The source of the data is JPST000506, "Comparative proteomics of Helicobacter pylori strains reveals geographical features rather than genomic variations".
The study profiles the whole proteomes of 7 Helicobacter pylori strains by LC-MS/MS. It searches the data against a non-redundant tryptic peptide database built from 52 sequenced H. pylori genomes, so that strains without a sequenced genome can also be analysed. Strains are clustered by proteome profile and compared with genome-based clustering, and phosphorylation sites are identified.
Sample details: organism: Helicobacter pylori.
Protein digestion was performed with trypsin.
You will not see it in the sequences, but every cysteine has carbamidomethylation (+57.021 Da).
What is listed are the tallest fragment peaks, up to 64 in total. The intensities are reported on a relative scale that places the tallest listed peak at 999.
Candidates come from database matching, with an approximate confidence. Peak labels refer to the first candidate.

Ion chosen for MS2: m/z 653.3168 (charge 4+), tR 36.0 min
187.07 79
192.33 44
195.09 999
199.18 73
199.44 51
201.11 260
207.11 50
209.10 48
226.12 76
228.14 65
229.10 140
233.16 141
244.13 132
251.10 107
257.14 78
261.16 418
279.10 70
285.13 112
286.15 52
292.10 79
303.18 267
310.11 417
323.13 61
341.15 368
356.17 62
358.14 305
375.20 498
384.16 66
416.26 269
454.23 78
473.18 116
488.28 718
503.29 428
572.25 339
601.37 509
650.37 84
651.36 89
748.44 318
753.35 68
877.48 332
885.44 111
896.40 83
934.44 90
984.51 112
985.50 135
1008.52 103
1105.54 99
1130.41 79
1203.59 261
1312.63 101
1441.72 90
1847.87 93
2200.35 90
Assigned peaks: 261.16: y2, 375.20: y3, 488.28: y4, 601.37: y5, 748.44: y6, 877.48: y7, 1008.52: y8, 195.09: b2, 310.11: b3, 473.18: b4, 572.25: b5, 753.35: b13++, 244.13: y2-NH3, 292.10: b3-H2O, 201.11: PM-CO internal, 209.10: HA internal, 228.14: IN internal, 229.10: PM internal, 251.10: DY-CO internal, 257.14: HF-CO internal, 279.10: DY internal, 285.13: HF internal, 356.17: FHA internal, 358.14: PME internal, 503.29: EFLI internal
Best candidate: GHDYVLDNVHFHAPMEFLINNK
Match probability: 0.99
Modified residues: none
Calculated monoisotopic mass: 2609.2485 Da
Matched intensity: 68%